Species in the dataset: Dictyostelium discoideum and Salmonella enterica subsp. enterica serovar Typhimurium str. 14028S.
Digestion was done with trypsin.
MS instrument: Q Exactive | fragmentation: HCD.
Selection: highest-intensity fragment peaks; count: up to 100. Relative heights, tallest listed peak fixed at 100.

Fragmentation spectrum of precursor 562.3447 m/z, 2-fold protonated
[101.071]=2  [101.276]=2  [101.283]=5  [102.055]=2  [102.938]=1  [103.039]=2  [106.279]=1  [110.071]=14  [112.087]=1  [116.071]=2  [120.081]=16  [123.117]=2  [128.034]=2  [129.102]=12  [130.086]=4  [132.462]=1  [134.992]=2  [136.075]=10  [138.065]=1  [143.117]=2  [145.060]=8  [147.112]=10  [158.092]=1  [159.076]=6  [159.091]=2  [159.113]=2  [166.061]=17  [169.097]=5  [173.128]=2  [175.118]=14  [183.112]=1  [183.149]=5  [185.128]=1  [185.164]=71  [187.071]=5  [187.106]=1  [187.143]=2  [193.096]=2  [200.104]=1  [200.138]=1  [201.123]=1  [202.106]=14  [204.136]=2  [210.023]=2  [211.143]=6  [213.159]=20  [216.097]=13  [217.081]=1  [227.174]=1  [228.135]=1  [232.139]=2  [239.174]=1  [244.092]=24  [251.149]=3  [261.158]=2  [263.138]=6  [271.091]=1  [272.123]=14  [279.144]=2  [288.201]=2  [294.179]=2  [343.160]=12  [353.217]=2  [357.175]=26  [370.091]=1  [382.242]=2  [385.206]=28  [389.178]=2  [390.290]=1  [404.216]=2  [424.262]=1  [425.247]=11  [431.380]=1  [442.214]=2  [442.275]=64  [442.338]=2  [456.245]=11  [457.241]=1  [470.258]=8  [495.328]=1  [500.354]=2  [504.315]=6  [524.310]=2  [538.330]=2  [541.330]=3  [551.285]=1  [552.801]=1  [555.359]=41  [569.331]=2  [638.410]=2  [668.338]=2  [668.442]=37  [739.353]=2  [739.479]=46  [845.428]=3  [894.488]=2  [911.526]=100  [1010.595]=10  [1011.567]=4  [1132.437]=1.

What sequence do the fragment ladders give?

The precursor at m/z 562.3447, charge 2+, has a neutral mass of 1122.675 Da.

y ladder, starting at 19.018 for water plus a proton, read from the C-terminus:
y1 175.118: +156.100 = R
y2 232.139: +57.021 = G
y4 442.275: +210.136 = a gap that fits L/I + P (order open)
y5 555.359: +113.084 = L/I
y6 668.442: +113.083 = L/I
y7 739.479: +71.037 = A
y8 911.526: +172.047 = D(+57.02)
y9 1010.595: +99.069 = V
From the final y ion to the full peptide (MH+): 113.09 = L/I

b series, N-terminal residue first, counted from a proton (1.007):
b2 213.159: +212.152 = a gap that fits L/I + V (order open)
b3 385.206: +172.047 = D(+57.02)
b4 456.245: +71.039 = A
b5 569.331: +113.086 = L/I

Combined: LVD(cam)ALL[gap 210.136]GR. These steps give only the mass of each gap. L = Leu or Ile.

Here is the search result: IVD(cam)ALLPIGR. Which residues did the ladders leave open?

PI accounts for the 210.136 gap (calc. 210.137).
The peptide's calculated mass is 1122.676 Da.

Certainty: 90%
Peak assignments: 112.087 = imm(R-NH3) | 158.092 = y1-NH3 | 175.118 = y1 | 183.149 = int. LP-CO | 185.128 = int. AL | 185.164 = a2 | 211.143 = int. LP | 213.159 = b2 | 216.097 = int. D(cam)A-CO | 227.174 = int. LL | 232.139 = y2 | 244.092 = int. D(cam)A | 272.123 = int. VD(cam) | 343.160 = int. VD(cam)A | 357.175 = int. D(cam)AL | 385.206 = b3 | 424.262 = y4-H2O | 425.247 = y4-NH3 | 442.275 = y4 | 456.245 = b4 | 470.258 = int. D(cam)ALL | 538.330 = y5-NH3 | 541.330 = a5 | 555.359 = y5 | 569.331 = b5 | 668.442 = y6 | 739.479 = y7 | 911.526 = y8 | 1010.595 = y9